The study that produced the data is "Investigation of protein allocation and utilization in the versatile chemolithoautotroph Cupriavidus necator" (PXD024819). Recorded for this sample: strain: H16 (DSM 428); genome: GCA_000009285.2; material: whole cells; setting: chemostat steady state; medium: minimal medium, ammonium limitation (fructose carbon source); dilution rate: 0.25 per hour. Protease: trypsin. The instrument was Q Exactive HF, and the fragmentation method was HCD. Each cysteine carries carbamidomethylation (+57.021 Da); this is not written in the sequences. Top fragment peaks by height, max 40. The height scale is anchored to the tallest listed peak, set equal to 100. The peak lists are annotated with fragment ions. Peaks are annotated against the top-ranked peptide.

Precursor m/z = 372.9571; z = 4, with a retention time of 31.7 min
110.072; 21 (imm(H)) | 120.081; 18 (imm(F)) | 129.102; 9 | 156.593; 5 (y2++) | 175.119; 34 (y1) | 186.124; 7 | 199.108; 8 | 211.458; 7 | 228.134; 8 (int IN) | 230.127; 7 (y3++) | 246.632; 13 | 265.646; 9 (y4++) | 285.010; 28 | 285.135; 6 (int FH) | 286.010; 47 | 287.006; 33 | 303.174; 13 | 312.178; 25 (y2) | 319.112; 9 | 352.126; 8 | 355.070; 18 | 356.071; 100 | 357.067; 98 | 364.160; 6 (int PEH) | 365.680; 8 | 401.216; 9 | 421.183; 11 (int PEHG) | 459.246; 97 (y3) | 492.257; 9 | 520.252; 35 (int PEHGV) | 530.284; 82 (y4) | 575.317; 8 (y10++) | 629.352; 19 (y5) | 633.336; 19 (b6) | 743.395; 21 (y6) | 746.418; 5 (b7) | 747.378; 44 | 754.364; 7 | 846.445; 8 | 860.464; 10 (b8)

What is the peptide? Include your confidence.
LPEHGVINVAFHR
Confidence: confident

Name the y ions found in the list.
y1, y2, y3, y4, y5, y6 and y10.

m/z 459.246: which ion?
The identity of the m/z 459.246 peak is y3: the last 3 residues (FHR), charge 1+.

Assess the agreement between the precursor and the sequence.
-0.3 ppm, based on a calculated m/z of 372.9572.

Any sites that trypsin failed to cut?
No missed cleavages.